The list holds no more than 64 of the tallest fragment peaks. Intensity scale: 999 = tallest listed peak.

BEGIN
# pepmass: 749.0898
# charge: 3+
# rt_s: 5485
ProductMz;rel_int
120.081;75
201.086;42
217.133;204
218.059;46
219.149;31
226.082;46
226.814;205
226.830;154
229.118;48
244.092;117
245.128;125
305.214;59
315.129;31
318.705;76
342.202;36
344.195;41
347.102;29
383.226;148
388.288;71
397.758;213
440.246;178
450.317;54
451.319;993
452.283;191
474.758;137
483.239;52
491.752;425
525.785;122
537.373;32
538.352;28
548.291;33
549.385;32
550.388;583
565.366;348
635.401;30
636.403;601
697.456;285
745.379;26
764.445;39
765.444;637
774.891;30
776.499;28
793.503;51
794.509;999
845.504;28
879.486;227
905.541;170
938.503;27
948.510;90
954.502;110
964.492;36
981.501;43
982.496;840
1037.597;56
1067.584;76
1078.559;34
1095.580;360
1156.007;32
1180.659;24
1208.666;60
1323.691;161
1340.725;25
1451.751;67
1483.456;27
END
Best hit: [TMTpro]-FLAENCLLDQPFVK[TMTpro], probability 99%
PTMs: a TMTpro tag on the N-terminus and a TMTpro tag on K14
Formula: C92[13C]14H167N19[15N]4O27S
Theoretical neutral mass: 2244.2474 Da
Error: +0.1 ppm
Intensity explained: 78%
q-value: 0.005
Protein match: Elongation factor Ts (tsf, P61331)
Protein's organism: Bdellovibrio bacteriovorus
Measured neutral mass: 2244.248 Da
Residues the ladder does not order: none
Fragment matches:
| m/z | ion |
|---|---|
| 120.08 | F immonium |
| 201.09 | internal AE |
| 217.13 | internal PF-CO |
| 218.06 | internal NC |
| 226.08 | internal EN-H2O |
| 229.12 | internal LD |
| 244.09 | internal EN |
| 245.13 | internal PF |
| 305.21 | whole tag |
| 315.13 | internal AEN |
| 342.20 | internal LLD |
| 344.20 | internal PFV |
| 347.10 | internal ENC |
| 397.76 | y4++ |
| 451.32 | y1+ |
| 452.28 | b1+ |
| 537.37 | a2+ |
| 550.39 | y2+ |
| 565.37 | b2+ |
| 636.40 | b3+ |
| 697.46 | y3+ |
| 765.44 | b4+ |
| 776.50 | y4-H2O+ |
| 794.51 | y4+ |
| 879.49 | b5+ |
| 905.54 | y5-NH3+ |
| 954.50 | a6+ |
| 964.49 | b6-H2O+ |
| 982.50 | b6+ |
| 1037.60 | y6+ |
| 1067.58 | a7+ |
| 1078.56 | b7-NH3+ |
| 1095.58 | b7+ |
| 1208.67 | b8+ |
| 1323.69 | b9+ |
| 1451.75 | b10+ |

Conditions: Digest: trypsin. Spectra from Orbitrap Fusion Lumos.